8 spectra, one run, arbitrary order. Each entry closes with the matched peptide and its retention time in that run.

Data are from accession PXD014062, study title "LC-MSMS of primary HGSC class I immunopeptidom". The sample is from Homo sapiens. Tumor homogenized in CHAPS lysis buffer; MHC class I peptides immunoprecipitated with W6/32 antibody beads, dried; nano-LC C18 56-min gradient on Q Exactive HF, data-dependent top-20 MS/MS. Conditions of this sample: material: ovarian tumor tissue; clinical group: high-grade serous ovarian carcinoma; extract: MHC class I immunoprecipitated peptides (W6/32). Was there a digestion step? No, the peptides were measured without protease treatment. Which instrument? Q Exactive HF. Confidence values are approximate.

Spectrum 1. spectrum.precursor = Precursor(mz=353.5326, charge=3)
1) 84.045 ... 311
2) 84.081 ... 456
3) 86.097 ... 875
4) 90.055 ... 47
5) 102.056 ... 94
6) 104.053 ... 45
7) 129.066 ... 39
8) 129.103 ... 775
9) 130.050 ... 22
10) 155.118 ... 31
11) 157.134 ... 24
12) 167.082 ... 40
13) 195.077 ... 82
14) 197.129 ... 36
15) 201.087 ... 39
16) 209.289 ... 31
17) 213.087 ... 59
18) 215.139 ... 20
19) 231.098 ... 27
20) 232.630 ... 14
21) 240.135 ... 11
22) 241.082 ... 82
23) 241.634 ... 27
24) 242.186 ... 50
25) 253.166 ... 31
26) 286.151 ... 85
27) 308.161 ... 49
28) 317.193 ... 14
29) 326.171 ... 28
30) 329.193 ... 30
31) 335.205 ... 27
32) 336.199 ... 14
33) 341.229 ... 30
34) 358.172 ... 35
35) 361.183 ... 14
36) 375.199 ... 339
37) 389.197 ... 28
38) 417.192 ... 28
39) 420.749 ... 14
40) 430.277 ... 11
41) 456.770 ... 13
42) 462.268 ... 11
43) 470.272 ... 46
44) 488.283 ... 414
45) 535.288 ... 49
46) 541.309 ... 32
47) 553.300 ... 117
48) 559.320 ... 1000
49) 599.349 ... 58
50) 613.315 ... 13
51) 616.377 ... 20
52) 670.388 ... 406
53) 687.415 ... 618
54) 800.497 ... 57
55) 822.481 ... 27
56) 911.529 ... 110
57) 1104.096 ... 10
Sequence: EEIKALREA
Confidence in the match: almost certain
Lower-ranked matches: none in contention
Marked peaks:
y1: 90.055
y3: 375.199
y4: 488.283
y5: 559.320
y6: 687.415
y7: 800.497
b7^2: 420.749
y2-H2O: 201.087
y3-NH3: 358.172
y4-H2O: 470.272
y5-H2O: 541.309
y6-NH3: 670.388
y6-H2O^2: 335.205
y8-H2O: 911.529
b2-H2O: 241.082
b4-H2O^2: 241.634
b5-H2O: 553.300
b7-H2O: 822.481
a1: 102.056
a2: 231.098
int(IK): 242.186
int(RE): 286.151
int(ALR): 341.229
imm. E-H2O: 84.045
imm. K-NH3: 84.081
imm. L/I: 86.097
Retention time: 38.7 min

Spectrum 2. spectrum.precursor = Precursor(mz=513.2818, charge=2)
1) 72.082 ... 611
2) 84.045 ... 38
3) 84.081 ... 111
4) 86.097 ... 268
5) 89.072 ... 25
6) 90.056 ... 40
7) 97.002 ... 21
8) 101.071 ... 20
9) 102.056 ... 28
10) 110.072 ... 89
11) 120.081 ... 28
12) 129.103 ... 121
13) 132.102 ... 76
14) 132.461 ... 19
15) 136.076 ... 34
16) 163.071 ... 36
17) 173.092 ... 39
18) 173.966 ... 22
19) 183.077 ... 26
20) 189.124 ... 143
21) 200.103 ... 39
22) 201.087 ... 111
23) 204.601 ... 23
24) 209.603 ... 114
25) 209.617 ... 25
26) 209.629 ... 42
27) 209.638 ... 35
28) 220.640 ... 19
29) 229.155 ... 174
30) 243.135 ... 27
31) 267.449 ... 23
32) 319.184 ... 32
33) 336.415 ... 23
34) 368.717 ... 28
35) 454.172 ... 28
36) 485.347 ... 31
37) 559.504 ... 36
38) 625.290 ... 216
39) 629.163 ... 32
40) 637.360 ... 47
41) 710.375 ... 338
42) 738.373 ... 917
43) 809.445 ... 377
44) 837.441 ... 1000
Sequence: AEHRMLVVA
Confidence in the match: almost certain
Lower-ranked matches: none in contention
Marked peaks:
y1: 90.056
y2: 189.124
b2: 201.087
b5: 625.290
b6: 738.373
b7: 837.441
b2-H2O: 183.077
a2: 173.092
a6: 710.375
a7: 809.445
imm. V: 72.082
imm. E-H2O: 84.045
imm. L/I: 86.097
imm. E: 102.056
imm. H: 110.072
Retention time: 48.4 min

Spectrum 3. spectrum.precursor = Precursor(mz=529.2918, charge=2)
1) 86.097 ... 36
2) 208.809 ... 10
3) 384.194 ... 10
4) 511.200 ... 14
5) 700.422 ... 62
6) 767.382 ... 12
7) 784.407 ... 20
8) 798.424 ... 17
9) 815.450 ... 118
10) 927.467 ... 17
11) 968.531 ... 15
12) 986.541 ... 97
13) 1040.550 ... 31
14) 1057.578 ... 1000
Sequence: IEDRNRIAA
Confidence in the match: almost certain
Lower-ranked matches: none in contention
Marked peaks:
y6: 700.422
y7: 815.450
b6: 784.407
b8: 968.531
y7-NH3: 798.424
y8-NH3: 927.467
b6-NH3: 767.382
b6-NH3^2: 384.194
precursor: 1057.578
imm. L/I: 86.097
Retention time: 23.6 min

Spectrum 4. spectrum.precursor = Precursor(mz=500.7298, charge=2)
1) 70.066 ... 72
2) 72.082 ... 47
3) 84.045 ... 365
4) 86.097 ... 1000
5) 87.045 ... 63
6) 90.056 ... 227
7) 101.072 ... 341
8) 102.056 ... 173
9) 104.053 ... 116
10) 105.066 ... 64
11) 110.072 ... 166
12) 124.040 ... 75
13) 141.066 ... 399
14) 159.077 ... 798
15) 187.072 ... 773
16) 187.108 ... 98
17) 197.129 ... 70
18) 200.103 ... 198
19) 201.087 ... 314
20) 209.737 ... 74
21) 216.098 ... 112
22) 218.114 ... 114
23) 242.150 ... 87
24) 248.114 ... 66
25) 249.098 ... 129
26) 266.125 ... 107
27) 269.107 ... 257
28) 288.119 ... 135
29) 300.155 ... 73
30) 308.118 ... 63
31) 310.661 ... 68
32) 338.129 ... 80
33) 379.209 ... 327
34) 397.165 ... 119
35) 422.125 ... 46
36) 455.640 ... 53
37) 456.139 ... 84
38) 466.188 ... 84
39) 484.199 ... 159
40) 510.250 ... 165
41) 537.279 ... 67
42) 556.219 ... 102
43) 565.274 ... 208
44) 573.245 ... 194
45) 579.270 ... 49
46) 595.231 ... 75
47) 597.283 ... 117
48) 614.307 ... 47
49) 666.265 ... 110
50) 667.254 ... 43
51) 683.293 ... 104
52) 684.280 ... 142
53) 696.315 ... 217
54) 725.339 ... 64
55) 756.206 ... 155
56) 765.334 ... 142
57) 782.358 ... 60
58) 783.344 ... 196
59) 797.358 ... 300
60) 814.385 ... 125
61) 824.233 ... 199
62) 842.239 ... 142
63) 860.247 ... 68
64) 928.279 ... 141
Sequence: GEIQHMSQA
Confidence in the match: almost certain
Lower-ranked matches: none in contention
Marked peaks:
y1: 90.056
y2: 218.114
y5: 573.245
y7: 814.385
b2: 187.072
b3: 300.155
b5: 565.274
b6: 696.315
b7: 783.344
y2-H2O: 200.103
y2-NH3: 201.087
y3-NH3: 288.119
y5-NH3: 556.219
y6-H2O: 683.293
y6-NH3: 684.280
y7-NH3: 797.358
b7-H2O: 765.334
a2: 159.077
a5: 537.279
int(SQ): 216.098
int(IQ): 242.150
int(QH): 266.125
int(HM): 269.107
int(IQH): 379.209
int(QHM): 397.165
int(QHMS): 484.199
int(IQHM): 510.250
imm. E-H2O: 84.045
imm. L/I: 86.097
imm. Q: 101.072
imm. E: 102.056
imm. M: 104.053
imm. H: 110.072
Retention time: 28.5 min

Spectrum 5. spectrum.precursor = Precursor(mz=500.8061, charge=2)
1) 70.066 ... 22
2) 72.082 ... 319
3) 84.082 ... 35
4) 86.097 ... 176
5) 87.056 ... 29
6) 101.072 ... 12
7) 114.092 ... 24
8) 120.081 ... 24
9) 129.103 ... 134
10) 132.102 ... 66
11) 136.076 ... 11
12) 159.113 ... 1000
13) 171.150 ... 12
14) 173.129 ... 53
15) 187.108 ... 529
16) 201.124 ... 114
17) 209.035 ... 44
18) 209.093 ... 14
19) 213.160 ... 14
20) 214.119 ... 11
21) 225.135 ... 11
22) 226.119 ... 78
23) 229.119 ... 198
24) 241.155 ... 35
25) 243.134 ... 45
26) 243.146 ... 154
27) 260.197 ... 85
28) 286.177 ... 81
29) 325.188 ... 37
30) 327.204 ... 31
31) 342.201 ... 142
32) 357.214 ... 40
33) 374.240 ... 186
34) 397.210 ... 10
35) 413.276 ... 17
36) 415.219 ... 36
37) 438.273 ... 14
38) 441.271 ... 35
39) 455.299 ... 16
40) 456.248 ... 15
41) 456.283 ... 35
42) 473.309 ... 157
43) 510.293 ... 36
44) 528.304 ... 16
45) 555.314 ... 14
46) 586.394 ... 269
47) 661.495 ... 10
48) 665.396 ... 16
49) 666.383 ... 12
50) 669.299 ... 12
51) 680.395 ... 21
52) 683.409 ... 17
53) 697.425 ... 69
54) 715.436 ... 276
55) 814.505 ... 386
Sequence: SVVELVNKL
Confidence in the match: almost certain
Lower-ranked matches: none in contention
Marked peaks:
y1: 132.102
y2: 260.197
y3: 374.240
y4: 473.309
y5: 586.394
y6: 715.436
y7: 814.505
b2: 187.108
b3: 286.177
b4: 415.219
b5: 528.304
y1-H2O: 114.092
y3-NH3: 357.214
y4-H2O: 455.299
y4-NH3: 456.283
y6-H2O: 697.425
b4-H2O: 397.210
b5-H2O: 510.293
a2: 159.113
int(VE-CO): 201.124
int(LV): 213.160
int(VN): 214.119
int(VE): 229.119
int(EL): 243.134
int(NK): 243.146
int(LVN): 327.204
int(VEL): 342.201
int(VVEL): 441.271
int(ELVN): 456.248
imm. V: 72.082
imm. K-NH3: 84.082
imm. L/I: 86.097
imm. N: 87.056
Retention time: 84.9 min

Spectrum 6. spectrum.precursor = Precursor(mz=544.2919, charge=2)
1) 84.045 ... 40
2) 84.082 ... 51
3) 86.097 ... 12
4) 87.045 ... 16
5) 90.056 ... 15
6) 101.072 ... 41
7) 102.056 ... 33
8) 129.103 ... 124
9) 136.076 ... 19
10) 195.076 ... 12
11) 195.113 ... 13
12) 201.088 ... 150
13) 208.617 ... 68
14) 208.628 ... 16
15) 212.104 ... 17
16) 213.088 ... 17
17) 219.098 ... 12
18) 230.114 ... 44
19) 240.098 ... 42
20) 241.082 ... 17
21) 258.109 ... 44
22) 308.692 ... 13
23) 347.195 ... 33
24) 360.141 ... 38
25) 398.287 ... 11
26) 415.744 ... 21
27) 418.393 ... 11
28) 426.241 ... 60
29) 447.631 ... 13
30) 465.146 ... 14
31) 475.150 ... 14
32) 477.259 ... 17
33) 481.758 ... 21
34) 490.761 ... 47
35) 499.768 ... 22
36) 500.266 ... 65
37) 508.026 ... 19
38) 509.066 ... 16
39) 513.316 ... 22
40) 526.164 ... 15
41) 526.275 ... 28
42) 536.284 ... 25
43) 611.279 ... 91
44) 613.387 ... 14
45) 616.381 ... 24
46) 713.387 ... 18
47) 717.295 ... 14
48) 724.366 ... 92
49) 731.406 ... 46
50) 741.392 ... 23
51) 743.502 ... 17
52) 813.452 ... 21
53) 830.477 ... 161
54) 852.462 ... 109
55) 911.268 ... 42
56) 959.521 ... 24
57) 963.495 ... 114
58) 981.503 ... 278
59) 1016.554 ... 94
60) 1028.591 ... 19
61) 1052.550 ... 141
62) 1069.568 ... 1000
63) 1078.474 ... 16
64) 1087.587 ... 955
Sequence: QEVDRIKEA
Confidence in the match: almost certain
Lower-ranked matches: none in contention
Marked peaks:
y1: 90.056
y2: 219.098
y3: 347.195
y5: 616.381
y5^2: 308.692
y6: 731.406
y7: 830.477
y7^2: 415.744
y8: 959.521
b2: 258.109
b6: 741.392
b8^2: 499.768
y2-H2O: 201.088
y6-H2O: 713.387
y7-NH3: 813.452
b2-H2O: 240.098
b2-NH3: 241.082
b5-NH3: 611.279
b6-NH3: 724.366
b7-NH3: 852.462
b7-H2O^2: 426.241
b8-NH3: 981.503
b8-H2O^2: 490.761
a1: 101.072
a2: 230.114
int(RIK): 398.287
int(DRIK): 513.316
imm. E-H2O: 84.045
imm. K-NH3: 84.082
imm. L/I: 86.097
imm. E: 102.056
Retention time: 24.8 min

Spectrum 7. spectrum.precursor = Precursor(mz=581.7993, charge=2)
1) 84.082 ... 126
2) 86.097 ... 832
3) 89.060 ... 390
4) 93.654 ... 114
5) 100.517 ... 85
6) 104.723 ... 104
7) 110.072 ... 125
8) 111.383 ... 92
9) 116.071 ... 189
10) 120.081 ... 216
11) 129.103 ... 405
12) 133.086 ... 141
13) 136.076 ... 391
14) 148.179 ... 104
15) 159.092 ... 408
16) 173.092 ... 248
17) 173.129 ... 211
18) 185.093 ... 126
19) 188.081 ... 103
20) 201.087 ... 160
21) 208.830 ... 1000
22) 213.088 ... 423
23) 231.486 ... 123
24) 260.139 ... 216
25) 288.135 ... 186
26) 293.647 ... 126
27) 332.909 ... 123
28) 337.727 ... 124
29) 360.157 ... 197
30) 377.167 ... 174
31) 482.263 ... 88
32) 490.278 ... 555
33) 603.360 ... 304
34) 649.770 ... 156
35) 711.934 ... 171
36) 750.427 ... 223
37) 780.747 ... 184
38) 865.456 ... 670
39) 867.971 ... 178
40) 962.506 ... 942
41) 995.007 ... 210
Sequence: AEPDFIFRAP
Confidence in the match: almost certain
Lower-ranked matches: none in contention
Marked peaks:
y1: 116.071
y4: 490.278
y5: 603.360
y6: 750.427
y7: 865.456
y8: 962.506
b2: 201.087
a2: 173.092
int(PDF): 360.157
imm. L/I: 86.097
imm. F: 120.081
Retention time: 89.9 min

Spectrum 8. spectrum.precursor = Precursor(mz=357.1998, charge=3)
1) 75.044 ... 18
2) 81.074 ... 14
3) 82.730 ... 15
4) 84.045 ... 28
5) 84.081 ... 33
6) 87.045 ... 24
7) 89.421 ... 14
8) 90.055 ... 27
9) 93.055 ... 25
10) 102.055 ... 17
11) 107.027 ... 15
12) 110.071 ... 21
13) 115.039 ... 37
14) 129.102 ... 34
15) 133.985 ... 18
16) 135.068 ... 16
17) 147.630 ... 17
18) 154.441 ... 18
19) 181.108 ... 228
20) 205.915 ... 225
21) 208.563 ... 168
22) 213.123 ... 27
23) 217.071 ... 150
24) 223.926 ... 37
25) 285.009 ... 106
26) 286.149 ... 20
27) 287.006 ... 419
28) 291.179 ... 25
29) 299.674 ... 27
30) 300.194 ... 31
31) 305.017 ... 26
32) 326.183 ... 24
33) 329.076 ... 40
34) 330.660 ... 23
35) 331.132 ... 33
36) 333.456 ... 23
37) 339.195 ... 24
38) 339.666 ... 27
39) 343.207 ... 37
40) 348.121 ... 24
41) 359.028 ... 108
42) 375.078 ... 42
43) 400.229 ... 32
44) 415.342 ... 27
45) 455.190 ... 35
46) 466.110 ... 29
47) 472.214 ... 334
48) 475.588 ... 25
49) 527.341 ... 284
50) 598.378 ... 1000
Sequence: READVRPRA
Confidence in the match: highly likely
Lower-ranked matches: none in contention
Marked peaks:
y1: 90.055
y3: 343.207
y5: 598.378
b2: 286.149
b4: 472.214
y3-NH3: 326.183
y5-NH3^2: 291.179
b2-NH3^2: 135.068
b4-NH3: 455.190
imm. E-H2O: 84.045
imm. E: 102.055
Retention time: 13.5 min